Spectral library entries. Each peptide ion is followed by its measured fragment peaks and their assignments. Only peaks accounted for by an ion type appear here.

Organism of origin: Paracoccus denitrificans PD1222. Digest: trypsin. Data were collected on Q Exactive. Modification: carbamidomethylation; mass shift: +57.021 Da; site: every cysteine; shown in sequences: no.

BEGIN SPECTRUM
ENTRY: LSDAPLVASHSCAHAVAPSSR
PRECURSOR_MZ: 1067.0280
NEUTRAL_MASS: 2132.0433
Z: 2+
|n|mass/charge|int|label|
|---|---|---|---|
|1|274.102|1014|internal-SDA|
|2|316.148|1583|b3|
|3|446.234|6924|y4|
|4|517.273|8907|y5|
|5|616.341|1800|y6|
|6|687.377|2312|y7|
|7|824.436|1767|y8|
|8|873.941|5207|y17++|
|9|909.456|4879|y18++|
|10|1058.012|2353|parent-H2O++|
|11|1058.510|3859|parent-NH3++|
|12|1142.529|4413|y11|
|13|1279.604|4503|y12|
|14|1366.625|7073|y13|
|15|1437.672|10000|y14|
|16|1536.738|1620|y15|
|17|1616.754|1377|b16|
|18|1687.843|1417|b17|
|19|1746.881|1663|y17|
END SPECTRUM
Est. probability: 99%